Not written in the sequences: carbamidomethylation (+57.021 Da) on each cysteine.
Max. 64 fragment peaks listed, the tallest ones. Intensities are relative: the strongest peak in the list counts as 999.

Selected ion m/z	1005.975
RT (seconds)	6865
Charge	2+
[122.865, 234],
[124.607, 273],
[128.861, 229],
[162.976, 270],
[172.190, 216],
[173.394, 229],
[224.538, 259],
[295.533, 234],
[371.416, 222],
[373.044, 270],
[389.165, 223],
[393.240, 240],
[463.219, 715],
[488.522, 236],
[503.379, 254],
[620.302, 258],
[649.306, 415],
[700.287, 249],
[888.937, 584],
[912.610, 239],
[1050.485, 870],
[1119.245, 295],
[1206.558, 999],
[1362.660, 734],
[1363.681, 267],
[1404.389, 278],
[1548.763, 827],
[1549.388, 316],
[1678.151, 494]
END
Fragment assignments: y12 (1206.558), y10 (1050.485), y15 (1548.763), y14 (1362.660), b3 (463.219), y16^2 (888.937), b4 (649.306), y6 (620.302)
Top candidate: AYK(succ)WGVGVSEDVGDSSVR (0.90)
Molecular formula: C87H131N23O32 | Calculated mass: 2009.9330 Da | Share of listed intensity explained: 49% | Backbone bonds with an ion: 6 of 17 | Source protein: 2-isopropylmalate synthase (LEU4, P06208) | Taxon: Saccharomyces cerevisiae | Observed mass: 2009.935 Da

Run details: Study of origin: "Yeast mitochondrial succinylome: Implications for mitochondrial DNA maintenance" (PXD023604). organism=Saccharomyces cerevisiae. Conditions of this sample: material: mitochondria (mitoplasts); genotype: wild type; extract: anti-succinyllysine enrichment. Proteolytic enzyme: trypsin. Acquired on LTQ Orbitrap Elite with HCD.